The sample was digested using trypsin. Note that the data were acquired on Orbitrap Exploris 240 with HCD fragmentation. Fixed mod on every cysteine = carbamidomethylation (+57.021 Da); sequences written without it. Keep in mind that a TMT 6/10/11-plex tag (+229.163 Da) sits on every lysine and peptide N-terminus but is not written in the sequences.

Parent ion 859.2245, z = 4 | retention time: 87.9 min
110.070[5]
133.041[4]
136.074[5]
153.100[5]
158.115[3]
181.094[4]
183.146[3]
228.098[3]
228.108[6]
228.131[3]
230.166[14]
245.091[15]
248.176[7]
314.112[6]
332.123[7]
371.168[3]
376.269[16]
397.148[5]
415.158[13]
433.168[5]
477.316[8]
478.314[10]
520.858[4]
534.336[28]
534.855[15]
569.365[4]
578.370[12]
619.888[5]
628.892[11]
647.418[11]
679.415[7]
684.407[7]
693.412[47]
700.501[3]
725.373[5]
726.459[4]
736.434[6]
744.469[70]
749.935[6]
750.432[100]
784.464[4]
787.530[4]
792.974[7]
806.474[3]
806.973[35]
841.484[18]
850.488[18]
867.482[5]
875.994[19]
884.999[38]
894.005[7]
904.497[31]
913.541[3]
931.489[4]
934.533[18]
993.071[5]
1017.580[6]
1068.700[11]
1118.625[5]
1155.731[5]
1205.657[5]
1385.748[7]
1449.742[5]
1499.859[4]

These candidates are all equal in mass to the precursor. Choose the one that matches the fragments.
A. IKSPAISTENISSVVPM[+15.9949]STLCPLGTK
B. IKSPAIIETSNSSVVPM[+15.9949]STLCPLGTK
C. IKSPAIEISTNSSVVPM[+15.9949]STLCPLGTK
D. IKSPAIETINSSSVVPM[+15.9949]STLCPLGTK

Candidate A.

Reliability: secure
Peaks accounted for: 133.041 imm(C(cam)), 228.131 internal NI, 230.166 whole tag, 245.091 internal PM[+15.9949], 314.112 internal PM[+15.9949]S-H2O, 332.123 internal PM[+15.9949]S, 371.168 internal LCP, 376.269 y1+, 433.168 internal PM[+15.9949]ST, 477.316 y2+, 478.314 b5++, 534.336 y3+, 534.855 b6++, 569.365 b7-H2O++, 578.370 b7++, 619.888 b8-H2O++, 628.892 b8++, 647.418 y4+, 684.407 b9-H2O++, 693.412 b9++, 700.501 b2+, 725.373 y11++, 726.459 y5-H2O+, 744.469 y5+, 750.432 b10++, 787.530 b3+, 806.973 b11++, 841.484 b12-H2O++, 850.488 b12++, 884.999 b13-H2O++, 894.005 b13++, 904.497 y6+, 934.533 b14-H2O++, 993.071 b15++, 1017.580 y7+, 1068.700 b6+, 1118.625 y8+, 1155.731 b7+, 1205.657 y9+, 1385.748 y11-CH4SO+, 1449.742 y11+, 1499.859 b10+